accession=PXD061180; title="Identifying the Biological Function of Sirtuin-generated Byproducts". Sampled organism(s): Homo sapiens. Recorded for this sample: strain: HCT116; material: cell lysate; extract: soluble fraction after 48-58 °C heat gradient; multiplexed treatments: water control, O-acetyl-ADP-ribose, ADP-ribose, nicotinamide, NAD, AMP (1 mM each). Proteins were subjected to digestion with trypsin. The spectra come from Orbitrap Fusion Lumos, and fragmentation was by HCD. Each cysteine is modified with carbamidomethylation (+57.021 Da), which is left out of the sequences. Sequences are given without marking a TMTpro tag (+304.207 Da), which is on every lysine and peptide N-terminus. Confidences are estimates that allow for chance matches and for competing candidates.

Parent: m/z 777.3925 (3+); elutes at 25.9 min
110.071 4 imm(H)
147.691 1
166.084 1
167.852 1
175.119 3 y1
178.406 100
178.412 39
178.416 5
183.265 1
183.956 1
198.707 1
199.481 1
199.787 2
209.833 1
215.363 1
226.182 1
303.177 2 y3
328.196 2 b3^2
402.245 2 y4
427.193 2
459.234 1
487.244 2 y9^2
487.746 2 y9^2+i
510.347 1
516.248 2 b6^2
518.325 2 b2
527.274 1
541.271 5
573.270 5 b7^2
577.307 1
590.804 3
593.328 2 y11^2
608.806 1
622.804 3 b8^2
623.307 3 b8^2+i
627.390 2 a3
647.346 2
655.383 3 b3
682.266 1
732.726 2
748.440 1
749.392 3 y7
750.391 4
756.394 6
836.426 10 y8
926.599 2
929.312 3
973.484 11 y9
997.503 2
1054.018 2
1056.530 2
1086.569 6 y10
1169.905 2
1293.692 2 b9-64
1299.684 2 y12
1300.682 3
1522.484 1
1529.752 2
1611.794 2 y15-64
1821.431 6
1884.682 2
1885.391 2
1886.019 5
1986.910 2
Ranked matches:
1. NVHM(+15.99)NDNVLHSAFEVGAR | high
Error: -0.1 ppm | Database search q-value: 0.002 | Protein: GDP-L-fucose synthase (GFUS, Q13630) | Taxon: Homo sapiens | Order not shown by the fragments: N1-V2, M4-D6, A12-E14, G16-A17